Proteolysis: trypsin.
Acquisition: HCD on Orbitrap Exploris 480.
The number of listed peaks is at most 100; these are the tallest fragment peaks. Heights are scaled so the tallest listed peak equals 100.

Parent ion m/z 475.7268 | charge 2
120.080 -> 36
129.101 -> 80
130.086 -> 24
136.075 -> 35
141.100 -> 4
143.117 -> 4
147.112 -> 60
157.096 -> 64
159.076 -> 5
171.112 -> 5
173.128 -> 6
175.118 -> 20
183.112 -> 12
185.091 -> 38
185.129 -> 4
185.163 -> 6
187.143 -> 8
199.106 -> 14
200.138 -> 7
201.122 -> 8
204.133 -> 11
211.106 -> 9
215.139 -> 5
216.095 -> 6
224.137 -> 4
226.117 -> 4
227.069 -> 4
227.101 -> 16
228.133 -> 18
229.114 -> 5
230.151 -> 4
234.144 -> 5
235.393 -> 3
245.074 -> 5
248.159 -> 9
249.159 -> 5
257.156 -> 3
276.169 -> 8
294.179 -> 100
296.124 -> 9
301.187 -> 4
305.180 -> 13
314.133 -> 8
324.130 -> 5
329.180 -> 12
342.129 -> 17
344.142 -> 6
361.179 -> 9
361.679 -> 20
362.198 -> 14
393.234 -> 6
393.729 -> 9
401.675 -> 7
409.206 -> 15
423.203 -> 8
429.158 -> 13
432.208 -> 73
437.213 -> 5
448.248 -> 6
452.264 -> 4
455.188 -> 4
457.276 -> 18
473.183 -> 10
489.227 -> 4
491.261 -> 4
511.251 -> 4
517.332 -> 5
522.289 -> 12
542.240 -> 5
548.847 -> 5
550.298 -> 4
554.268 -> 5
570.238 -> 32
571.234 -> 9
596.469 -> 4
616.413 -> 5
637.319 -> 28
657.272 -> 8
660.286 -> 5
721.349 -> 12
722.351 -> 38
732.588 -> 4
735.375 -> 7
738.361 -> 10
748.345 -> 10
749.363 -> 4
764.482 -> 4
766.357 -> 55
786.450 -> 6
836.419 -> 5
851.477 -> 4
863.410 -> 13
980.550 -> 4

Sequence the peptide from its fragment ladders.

Neutral precursor mass: 949.439 Da, from m/z 475.7268 at charge 2+.

The y ions, taken from the C-terminus, build up from water plus a proton (19.018):
y1 147.112: +128.094 = K
y2 294.179: +147.067 = F
y3 409.206: +115.027 = D
y4 522.289: +113.083 = L/I
y5 637.319: +115.030 = D
y6 766.357: +129.038 = E
y7 863.410: +97.053 = P
From the last y ion up to MH+: 87.04 = S

b-ion ladder, read starting at the N-terminus, from a single proton (1.007):
b2 185.091: +184.084 = a gap consistent with P + S
b3 314.133: +129.042 = E
b4 429.158: +115.025 = D
b5 542.240: +113.082 = L/I
b6 657.272: +115.032 = D
Whole peptide (MH+, less water) minus the last b ion: 275.16 = a gap consistent with F + K

Matched to SPEDIDFK, 949.439 Da calc. The masses do not tell L from I, so that choice is not read from the ladders.

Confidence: high
Explained peaks:
  147.112 y1
  294.179 y2
  409.206 y3
  522.289 y4
  637.319 y5
  766.357 y6
  863.410 y7
  432.208 y7++
  185.091 b2
  314.133 b3
  429.158 b4
  542.240 b5
  657.272 b6
  129.101 y1-H2O
  130.086 y1-NH3
  276.169 y2-H2O
  748.345 y6-H2O
  423.203 y7-H2O++
  296.124 b3-H2O
  157.096 a2
  199.106 PE-CO internal
  227.101 PE internal
  245.074 ED internal
  342.129 PED internal
  344.142 DID internal
  473.183 EDID internal
  570.238 PEDID internal
  120.080 F immonium